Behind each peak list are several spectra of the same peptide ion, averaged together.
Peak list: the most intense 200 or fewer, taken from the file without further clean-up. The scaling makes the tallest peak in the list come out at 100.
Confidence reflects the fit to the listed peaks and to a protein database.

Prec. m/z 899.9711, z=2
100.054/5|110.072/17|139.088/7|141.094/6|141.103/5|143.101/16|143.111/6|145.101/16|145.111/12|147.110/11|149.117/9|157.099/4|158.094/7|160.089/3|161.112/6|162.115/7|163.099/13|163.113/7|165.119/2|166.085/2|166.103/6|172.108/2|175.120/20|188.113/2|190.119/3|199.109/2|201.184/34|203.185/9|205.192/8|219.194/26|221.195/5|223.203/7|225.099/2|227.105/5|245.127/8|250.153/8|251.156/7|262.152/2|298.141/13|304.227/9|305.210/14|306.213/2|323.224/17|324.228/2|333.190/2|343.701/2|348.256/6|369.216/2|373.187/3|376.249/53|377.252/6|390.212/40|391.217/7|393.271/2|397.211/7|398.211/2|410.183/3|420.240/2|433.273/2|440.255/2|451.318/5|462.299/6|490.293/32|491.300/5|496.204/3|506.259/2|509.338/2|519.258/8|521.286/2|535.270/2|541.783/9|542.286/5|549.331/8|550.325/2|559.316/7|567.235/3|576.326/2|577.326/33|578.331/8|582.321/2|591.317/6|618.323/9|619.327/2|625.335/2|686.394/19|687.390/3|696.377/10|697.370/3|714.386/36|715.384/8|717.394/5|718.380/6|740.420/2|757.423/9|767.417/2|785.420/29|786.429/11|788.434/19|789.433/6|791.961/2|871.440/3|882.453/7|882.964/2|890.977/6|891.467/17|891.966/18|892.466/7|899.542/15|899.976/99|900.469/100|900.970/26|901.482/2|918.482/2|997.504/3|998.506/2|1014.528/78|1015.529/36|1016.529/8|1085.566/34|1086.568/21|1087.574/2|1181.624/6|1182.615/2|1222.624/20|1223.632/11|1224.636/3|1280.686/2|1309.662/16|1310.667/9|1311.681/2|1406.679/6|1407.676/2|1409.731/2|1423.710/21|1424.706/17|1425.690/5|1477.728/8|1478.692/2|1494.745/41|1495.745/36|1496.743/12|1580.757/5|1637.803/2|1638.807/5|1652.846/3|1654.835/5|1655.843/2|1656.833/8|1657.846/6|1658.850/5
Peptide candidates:
1. [iTRAQ8plex]-ANSHAPEAVVEGASR (confident, 99%)
PTMs: an iTRAQ 8-plex tag on the N-terminus; Calculated monoisotopic mass: 1797.9276 Da; Explained intensity: 69%; Cleavages seen: 13 of 14; From protein: Tol-Pal system protein TolQ (tolQ, P0ABU9); Residues whose order the peaks leave open: P6-E7
Peak assignments: 175.120 -> y1, 262.152 -> y2, 333.190 -> y3, 390.212 -> y4, 519.258 -> y5, 618.323 -> y6, 717.394 -> y7, 788.434 -> y8, 1014.528 -> y10, 1085.566 -> y11, 1222.624 -> y12, 1309.662 -> y13, 1423.710 -> y14, 376.249 -> b1, 490.293 -> b2, 577.326 -> b3, 714.386 -> b4, 785.420 -> b5, 506.259 -> b7++, 541.783 -> b8++, 1181.624 -> b9, 591.317 -> b9++, 1280.686 -> b10, 1409.731 -> b11, 158.094 -> y1-NH3, 245.127 -> y2-NH3, 373.187 -> y4-NH3, 997.504 -> y10-NH3, 1406.679 -> y14-NH3, 559.316 -> b3-H2O, 696.377 -> b4-H2O, 697.370 -> b4-NH3, 767.417 -> b5-H2O, 582.321 -> b9-H2O++, 348.256 -> a1, 462.299 -> a2, 549.331 -> a3, 686.394 -> a4, 757.423 -> a5, 890.977 -> p-H2O++, 891.467 -> p-NH3++, 899.976 -> p++, 199.109 -> int(PE-CO), 225.099 -> int(SH), 227.105 -> int(PE), 298.141 -> int(APE), 397.211 -> int(PEAV), 410.183 -> int(NSHA), 110.072 -> H immonium, 305.210 -> tag ion, 306.213 -> tag ion isotope, 377.252 -> b1 isotope, 391.217 -> y4 isotope, 398.211 -> int(PEAV) isotope, 491.300 -> b2 isotope, 542.286 -> b8++ isotope, 550.325 -> a3 isotope, 578.331 -> b3 isotope, 619.327 -> y6 isotope, 687.390 -> a4 isotope, 715.384 -> b4 isotope, 786.429 -> b5 isotope, 789.433 -> y8 isotope, 891.966 -> p-NH3++ isotope, 892.466 -> p-NH3++ 2nd isotope, 900.469 -> p++ isotope, 900.970 -> p++ 2nd isotope, 901.482 -> p++ 3rd isotope, 998.506 -> y10-NH3 isotope, 1015.529 -> y10 isotope, 1016.529 -> y10 2nd isotope, 1086.568 -> y11 isotope, 1087.574 -> y11 2nd isotope, 1182.615 -> b9 isotope, 1223.632 -> y12 isotope, 1224.636 -> y12 2nd isotope, 1310.667 -> y13 isotope, 1311.681 -> y13 2nd isotope, 1407.676 -> y14-NH3 isotope, 1424.706 -> y14 isotope, 1425.690 -> y14 2nd isotope

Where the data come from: This sample is of Escherichia coli origin. The spectra were recorded with HCD fragmentation.